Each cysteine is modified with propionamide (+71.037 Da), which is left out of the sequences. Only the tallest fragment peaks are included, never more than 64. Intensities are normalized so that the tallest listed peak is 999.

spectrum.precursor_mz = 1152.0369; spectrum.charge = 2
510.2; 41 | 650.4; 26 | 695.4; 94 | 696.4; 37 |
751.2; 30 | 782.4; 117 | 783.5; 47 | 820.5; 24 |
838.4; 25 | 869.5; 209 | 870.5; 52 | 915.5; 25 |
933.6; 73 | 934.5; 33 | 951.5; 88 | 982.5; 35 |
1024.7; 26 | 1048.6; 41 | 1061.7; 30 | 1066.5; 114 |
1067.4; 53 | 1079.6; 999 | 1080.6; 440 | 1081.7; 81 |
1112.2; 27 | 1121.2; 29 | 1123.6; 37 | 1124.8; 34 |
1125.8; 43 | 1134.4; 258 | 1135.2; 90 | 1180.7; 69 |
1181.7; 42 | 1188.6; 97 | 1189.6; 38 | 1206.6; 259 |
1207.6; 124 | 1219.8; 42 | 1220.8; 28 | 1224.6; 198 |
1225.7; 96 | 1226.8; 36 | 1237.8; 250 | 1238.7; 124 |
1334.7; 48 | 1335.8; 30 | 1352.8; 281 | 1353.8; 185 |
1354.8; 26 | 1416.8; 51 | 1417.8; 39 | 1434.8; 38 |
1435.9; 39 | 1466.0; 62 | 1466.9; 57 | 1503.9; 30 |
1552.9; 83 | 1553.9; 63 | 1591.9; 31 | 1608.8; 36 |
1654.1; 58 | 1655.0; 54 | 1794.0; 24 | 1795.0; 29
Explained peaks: 510.2 y4; 650.4 b5; 695.4 y7; 696.4 y7 isotope; 782.4 y8; 783.5 y8 isotope; 820.5 b7-H2O; 838.4 b7; 869.5 y9; 870.5 y9 isotope; 933.6 b8-H2O; 951.5 b8; 982.5 y10; 1048.6 b9-H2O; 1061.7 y11-H2O; 1066.5 b9; 1067.4 b9 isotope; 1079.6 y11; 1080.6 y11 isotope; 1123.6 b10; 1180.7 y12; 1181.7 y12 isotope; 1206.6 b11-H2O; 1207.6 b11-H2O isotope; 1219.8 y13-H2O; 1224.6 b11; 1225.7 b11 isotope; 1237.8 y13; 1238.7 y13 isotope; 1334.7 y14-H2O; 1352.8 y14; 1353.8 y14 isotope; 1416.8 b13-H2O; 1417.8 b13-H2O isotope; 1434.8 b13; 1435.9 b13 isotope; 1503.9 b14-H2O; 1552.9 y16; 1553.9 y16 isotope; 1608.8 b15; 1794.0 b18; 1795.0 b18 isotope
Call: VYEEETSLDGTPLSSGGATYAR
Certainty: near certain, 99%
Also possible: none in contention
Modifications: none | Calculated monoisotopic mass: 2302.0601 Da | Mass error: -0.4 ppm | Intensity explained: 80% | Bonds covered: 12 of 21 | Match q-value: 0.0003 | Observed mass: 2302.059 Da

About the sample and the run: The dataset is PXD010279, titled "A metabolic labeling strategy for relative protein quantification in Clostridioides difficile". The sample comes from Clostridioides difficile 630. Sample conditions: strain: 630Δerm; material: cells; extract: cytosolic protein fraction; medium: brain heart infusion (BHI) complex medium; time: late exponential phase; internal standard: 15N-labelled cells grown on 15N-CDCM. Cleavage enzyme: trypsin. The instrument was LTQ Orbitrap Velos, and the fragmentation method was CID. Low-resolution MS/MS; allow 0.5 m/z on fragment masses.